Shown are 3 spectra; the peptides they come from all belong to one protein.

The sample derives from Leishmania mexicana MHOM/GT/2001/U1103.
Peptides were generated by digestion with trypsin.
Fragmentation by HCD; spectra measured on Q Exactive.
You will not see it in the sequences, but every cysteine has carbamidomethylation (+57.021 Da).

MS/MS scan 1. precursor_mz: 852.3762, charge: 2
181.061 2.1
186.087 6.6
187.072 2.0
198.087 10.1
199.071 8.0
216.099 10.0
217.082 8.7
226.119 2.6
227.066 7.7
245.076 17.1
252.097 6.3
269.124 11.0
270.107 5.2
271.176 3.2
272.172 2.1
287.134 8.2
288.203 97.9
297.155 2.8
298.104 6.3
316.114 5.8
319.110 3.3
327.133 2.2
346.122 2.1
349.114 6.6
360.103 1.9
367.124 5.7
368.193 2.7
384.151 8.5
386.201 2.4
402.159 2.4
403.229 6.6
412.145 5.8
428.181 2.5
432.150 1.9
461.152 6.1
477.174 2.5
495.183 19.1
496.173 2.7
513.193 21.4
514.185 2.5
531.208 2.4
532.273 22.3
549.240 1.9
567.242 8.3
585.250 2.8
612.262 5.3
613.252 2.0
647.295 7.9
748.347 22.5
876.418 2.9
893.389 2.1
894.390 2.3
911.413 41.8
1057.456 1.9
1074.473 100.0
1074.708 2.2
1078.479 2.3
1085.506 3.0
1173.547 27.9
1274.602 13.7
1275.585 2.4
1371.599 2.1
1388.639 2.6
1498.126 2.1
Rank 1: EDANTVYYTDEDIR (0.99)
Peaks accounted for:
181.061 2.1 unknown
186.087 6.6 internal AN
187.072 2.0 internal DA
198.087 10.1 internal NT-H2O
199.071 8.0 unknown
216.099 10.0 internal NT
217.082 8.7 a2
226.119 2.6 unknown
227.066 7.7 b2-H2O
245.076 17.1 b2
252.097 6.3 unknown
269.124 11.0 internal ANT-H2O
270.107 5.2 unknown
271.176 3.2 y2-NH3
272.172 2.1 unknown
287.134 8.2 internal ANT
288.203 97.9 y2
297.155 2.8 unknown
298.104 6.3 b3-H2O
316.114 5.8 b3
319.110 3.3 unknown
327.133 2.2 internal YY
346.122 2.1 unknown
349.114 6.6 unknown
360.103 1.9 internal DED
367.124 5.7 unknown
368.193 2.7 unknown
384.151 8.5 unknown
386.201 2.4 y3-NH3
402.159 2.4 unknown
403.229 6.6 y3
412.145 5.8 b4-H2O
428.181 2.5 internal YYT
432.150 1.9 unknown
461.152 6.1 internal TDED
477.174 2.5 unknown
495.183 19.1 unknown
496.173 2.7 unknown
513.193 21.4 b5-H2O
514.185 2.5 b5-NH3
531.208 2.4 b5
532.273 22.3 y4
549.240 1.9 unknown
567.242 8.3 unknown
585.250 2.8 unknown
612.262 5.3 b6-H2O
613.252 2.0 b6-NH3
647.295 7.9 y5
748.347 22.5 y6
876.418 2.9 unknown
893.389 2.1 y7-H2O
894.390 2.3 y7-NH3
911.413 41.8 y7
1057.456 1.9 b9
1074.473 100.0 y8
1074.708 2.2 unknown
1078.479 2.3 unknown
1085.506 3.0 unknown
1173.547 27.9 y9
1274.602 13.7 y10
1275.585 2.4 unknown
1371.599 2.1 y11-NH3
1388.639 2.6 y11
1498.126 2.1 unknown

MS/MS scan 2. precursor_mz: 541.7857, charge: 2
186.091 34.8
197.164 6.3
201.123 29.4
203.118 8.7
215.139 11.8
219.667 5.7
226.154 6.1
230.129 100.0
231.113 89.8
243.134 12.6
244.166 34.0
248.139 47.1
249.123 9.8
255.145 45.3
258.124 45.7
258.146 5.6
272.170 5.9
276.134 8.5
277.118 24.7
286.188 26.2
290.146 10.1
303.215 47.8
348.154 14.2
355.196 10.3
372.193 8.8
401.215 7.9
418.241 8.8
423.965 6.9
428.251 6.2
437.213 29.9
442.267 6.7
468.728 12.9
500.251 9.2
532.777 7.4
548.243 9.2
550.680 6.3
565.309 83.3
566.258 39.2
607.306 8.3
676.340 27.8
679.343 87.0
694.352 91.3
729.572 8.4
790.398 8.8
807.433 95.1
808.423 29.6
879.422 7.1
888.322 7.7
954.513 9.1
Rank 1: QFLEFDRK (0.99)
Peaks accounted for:
186.091 34.8 unknown
197.164 6.3 unknown
201.123 29.4 unknown
203.118 8.7 unknown
215.139 11.8 internal LE-CO
219.667 5.7 unknown
226.154 6.1 unknown
230.129 100.0 unknown
231.113 89.8 unknown
243.134 12.6 internal LE
244.166 34.0 unknown
248.139 47.1 a2
249.123 9.8 internal EF-CO
255.145 45.3 unknown
258.124 45.7 b2-H2O
258.146 5.6 unknown
272.170 5.9 unknown
276.134 8.5 b2
277.118 24.7 internal EF
286.188 26.2 y2-NH3
290.146 10.1 unknown
303.215 47.8 y2
348.154 14.2 unknown
355.196 10.3 unknown
372.193 8.8 b3-NH3
401.215 7.9 y3-NH3
418.241 8.8 y3
423.965 6.9 unknown
428.251 6.2 unknown
437.213 29.9 unknown
442.267 6.7 unknown
468.728 12.9 b7^2
500.251 9.2 b4-H2O
532.777 7.4 parent-H2O^2
548.243 9.2 internal EFDR
550.680 6.3 unknown
565.309 83.3 y4
566.258 39.2 unknown
607.306 8.3 unknown
676.340 27.8 y5-H2O
679.343 87.0 unknown
694.352 91.3 y5
729.572 8.4 unknown
790.398 8.8 unknown
807.433 95.1 y6
808.423 29.6 unknown
879.422 7.1 unknown
888.322 7.7 unknown
954.513 9.1 y7

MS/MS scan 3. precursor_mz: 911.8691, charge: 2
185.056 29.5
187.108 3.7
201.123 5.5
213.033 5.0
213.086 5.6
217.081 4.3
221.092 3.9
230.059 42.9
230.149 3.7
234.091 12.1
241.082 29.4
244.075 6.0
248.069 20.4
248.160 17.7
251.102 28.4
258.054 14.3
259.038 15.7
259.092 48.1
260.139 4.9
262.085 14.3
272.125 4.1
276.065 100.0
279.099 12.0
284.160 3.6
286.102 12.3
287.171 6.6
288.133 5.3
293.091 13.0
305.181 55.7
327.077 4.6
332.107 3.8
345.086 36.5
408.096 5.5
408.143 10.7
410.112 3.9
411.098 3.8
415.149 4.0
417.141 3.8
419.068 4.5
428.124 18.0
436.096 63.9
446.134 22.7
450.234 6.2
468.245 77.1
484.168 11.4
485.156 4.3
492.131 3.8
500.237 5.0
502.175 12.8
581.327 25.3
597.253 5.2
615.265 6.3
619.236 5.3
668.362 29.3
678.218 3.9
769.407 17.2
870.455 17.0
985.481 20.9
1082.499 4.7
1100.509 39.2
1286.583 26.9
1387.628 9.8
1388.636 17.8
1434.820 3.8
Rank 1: CDCTWDDTTSLYGTK (0.99)
Peaks accounted for:
185.056 29.5 unknown
187.108 3.7 unknown
201.123 5.5 internal SL
213.033 5.0 unknown
213.086 5.6 unknown
217.081 4.3 internal DT
221.092 3.9 internal YG
230.059 42.9 unknown
230.149 3.7 y2-H2O
234.091 12.1 internal CT-CO
241.082 29.4 unknown
244.075 6.0 internal CT-H2O
248.069 20.4 a2
248.160 17.7 y2
251.102 28.4 unknown
258.054 14.3 b2-H2O
259.038 15.7 unknown
259.092 48.1 unknown
260.139 4.9 internal TW-CO
262.085 14.3 internal CT
272.125 4.1 unknown
276.065 100.0 b2
279.099 12.0 unknown
284.160 3.6 unknown
286.102 12.3 unknown
287.171 6.6 y3-H2O
288.133 5.3 internal TW
293.091 13.0 unknown
305.181 55.7 y3
327.077 4.6 unknown
332.107 3.8 internal DDT
345.086 36.5 unknown
408.096 5.5 a3
408.143 10.7 unknown
410.112 3.9 unknown
411.098 3.8 unknown
415.149 4.0 unknown
417.141 3.8 internal WDD
419.068 4.5 unknown
428.124 18.0 unknown
436.096 63.9 b3
446.134 22.7 unknown
450.234 6.2 y4-H2O
468.245 77.1 y4
484.168 11.4 unknown
485.156 4.3 unknown
492.131 3.8 unknown
500.237 5.0 unknown
502.175 12.8 unknown
581.327 25.3 y5
597.253 5.2 unknown
615.265 6.3 unknown
619.236 5.3 unknown
668.362 29.3 y6
678.218 3.9 unknown
769.407 17.2 y7
870.455 17.0 y8
985.481 20.9 y9
1082.499 4.7 y10-H2O
1100.509 39.2 y10
1286.583 26.9 y11
1387.628 9.8 y12
1388.636 17.8 unknown
1434.820 3.8 unknown

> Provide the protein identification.
DM10 domain-containing protein (LMXM_27_0870, E9AYY9).

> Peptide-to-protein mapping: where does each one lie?
QFLEFDRK (246-253), CDCTWDDTTSLYGTK (257-271), EDANTVYYTDEDIR (331-344).

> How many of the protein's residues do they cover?
37 of 756 residues, which is 5%.